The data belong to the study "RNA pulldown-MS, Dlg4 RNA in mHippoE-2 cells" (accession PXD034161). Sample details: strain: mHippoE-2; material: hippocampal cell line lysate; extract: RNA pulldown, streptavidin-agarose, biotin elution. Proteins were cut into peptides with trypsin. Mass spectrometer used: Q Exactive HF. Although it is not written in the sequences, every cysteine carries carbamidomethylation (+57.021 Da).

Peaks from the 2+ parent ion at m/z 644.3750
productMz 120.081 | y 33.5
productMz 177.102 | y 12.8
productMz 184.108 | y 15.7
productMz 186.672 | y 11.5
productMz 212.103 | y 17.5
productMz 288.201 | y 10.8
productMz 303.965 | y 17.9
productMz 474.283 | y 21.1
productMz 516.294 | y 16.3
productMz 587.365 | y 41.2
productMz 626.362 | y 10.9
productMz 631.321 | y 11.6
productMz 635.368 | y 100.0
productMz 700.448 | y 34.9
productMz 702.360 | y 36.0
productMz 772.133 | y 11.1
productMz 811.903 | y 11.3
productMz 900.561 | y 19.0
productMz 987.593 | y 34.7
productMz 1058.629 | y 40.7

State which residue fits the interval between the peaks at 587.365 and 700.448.
Difference 113.083, in line with leucine or isoleucine (L/I) (residue mass 113.084).

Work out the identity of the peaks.
b2-H2O = 212.103 | y2 = 288.201 | y3 = 474.283 | y4 = 587.365 | prec-H2O 2+ = 635.368 | y5 = 700.448 | y7 = 900.561 | y8 = 987.593 | y9 = 1058.629

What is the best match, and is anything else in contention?
QTASSLLLWLR, probability 0.99